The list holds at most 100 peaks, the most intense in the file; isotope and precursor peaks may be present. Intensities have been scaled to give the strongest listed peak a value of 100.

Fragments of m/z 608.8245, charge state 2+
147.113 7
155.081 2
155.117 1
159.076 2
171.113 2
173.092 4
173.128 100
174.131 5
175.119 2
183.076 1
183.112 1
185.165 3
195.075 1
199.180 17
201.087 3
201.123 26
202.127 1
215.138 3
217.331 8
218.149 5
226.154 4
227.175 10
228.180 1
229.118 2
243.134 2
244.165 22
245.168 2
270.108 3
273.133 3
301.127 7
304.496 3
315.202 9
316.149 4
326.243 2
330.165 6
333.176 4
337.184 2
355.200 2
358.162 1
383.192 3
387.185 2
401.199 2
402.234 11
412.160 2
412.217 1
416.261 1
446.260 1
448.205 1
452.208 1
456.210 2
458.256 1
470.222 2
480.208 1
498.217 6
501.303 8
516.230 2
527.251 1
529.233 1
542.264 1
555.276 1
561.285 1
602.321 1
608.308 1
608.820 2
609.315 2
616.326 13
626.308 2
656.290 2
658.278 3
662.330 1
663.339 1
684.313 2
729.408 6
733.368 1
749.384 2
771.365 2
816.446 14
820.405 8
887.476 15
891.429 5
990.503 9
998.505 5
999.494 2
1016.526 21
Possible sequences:
  SIEASLDVSAPK: 99%
Modified residues: none
Calculated monoisotopic mass: 1215.6347 Da
Precursor mass error: -0.2 ppm
Share of listed intensity explained: 68%
Bonds covered: 10 of 11
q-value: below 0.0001
Protein match: Protein AHNAK2 (AHNAK2, Q8IVF2)
Location: 3491-3502
Residues the ladder does not order: S1-I2
Marked peaks: y1 (147.113), y2 (244.165), y3 (315.202), y4 (402.234), y5 (501.303), y6 (616.326), y7 (729.408), y8 (816.446), y9 (887.476), y10 (1016.526), b2 (201.123), b3 (330.165), b4 (401.199), y2-H2O (226.154), y10-H2O (998.505), y10-NH3 (999.494), b2-H2O (183.112), b4-H2O (383.192), b5-H2O (470.222), a2 (173.128), p^2 (608.820), AS internal (159.076), EA-CO internal (173.092), EA-H2O internal (183.076), EA internal (201.087), IE-CO internal (215.138), LD internal (229.118), IE internal (243.134), SLD internal (316.149), VSAP internal (355.200), ASLD internal (387.185), a2 13C (174.131), b2 13C (202.127), y2 13C (245.168)

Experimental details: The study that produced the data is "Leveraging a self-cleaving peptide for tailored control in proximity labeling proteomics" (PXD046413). In terms of species, the sample is from Homo sapiens. Experimental condition: material: cells; extract: streptavidin pull-down of biotinylated proteins. Cleaved with trypsin. These spectra were measured on Q Exactive HF. Fragment m/z values are singly charged equivalents where a charge could be assigned, and as recorded otherwise.